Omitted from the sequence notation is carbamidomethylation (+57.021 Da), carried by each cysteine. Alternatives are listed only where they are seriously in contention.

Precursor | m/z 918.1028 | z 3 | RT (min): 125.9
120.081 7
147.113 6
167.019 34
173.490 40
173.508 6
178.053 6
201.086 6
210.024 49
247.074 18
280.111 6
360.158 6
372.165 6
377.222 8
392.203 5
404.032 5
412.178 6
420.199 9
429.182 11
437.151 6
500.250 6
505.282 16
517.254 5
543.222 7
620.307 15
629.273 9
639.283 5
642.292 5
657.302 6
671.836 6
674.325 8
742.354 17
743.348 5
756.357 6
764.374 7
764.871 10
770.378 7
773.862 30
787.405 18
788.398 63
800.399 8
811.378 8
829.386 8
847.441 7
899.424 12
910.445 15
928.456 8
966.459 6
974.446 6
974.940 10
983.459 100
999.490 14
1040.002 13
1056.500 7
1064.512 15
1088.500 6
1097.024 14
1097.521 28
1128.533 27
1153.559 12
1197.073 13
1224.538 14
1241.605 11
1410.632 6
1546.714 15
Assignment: MDLSLNIPANHPPQEESCGSSLLSR (0.90)
Modifications: only the fixed ones; Molecular formula: C114H186N34O41S2; Precursor mass error: -3.3 ppm; Share of listed intensity explained: 44%; Backbone bonds with an ion: 10 of 24; Protein match: Receptor-interacting serine/threonine-protein kinase 2 (Ripk2, P58801); Protein's organism: Mus musculus; Residues whose order the peaks leave open: M1-D2, P8-A9, N10-H11, P12-Q14, S17-R25
Peak annotations: 983.459 = y(18)++ | 773.862 = y(14)++ | 1097.521 = y(20)++ isotope | 787.405 = b(7) | 247.074 = b(2) | 1546.714 = y(14) | 1224.538 = y(11) | 1097.024 = y(20)++ | 1040.002 = y(19)++ | 1197.073 = y(22)++ | 899.424 = y(16)++ | 1153.559 = y(21)++ | 429.182 = b(4)-H2O | 764.871 = b(14)++ | 974.940 = y(18)-NH3++ | 420.199 = int PANH | 674.325 = b(6) | 770.378 = b(7)-NH3 | 360.158 = b(3) | 966.459 = y(9) | 1088.500 = y(20)-NH3++ | 657.302 = b(6)-NH3 | 756.357 = b(14)-NH3++ | 974.446 = y(18)-H2O++ | 517.254 = int PANHP

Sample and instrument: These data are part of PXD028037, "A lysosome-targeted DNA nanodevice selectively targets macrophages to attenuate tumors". Species of origin: Mus musculus. Digestion of the proteins employed trypsin. Which instrument and fragmentation? Orbitrap Fusion Lumos and HCD.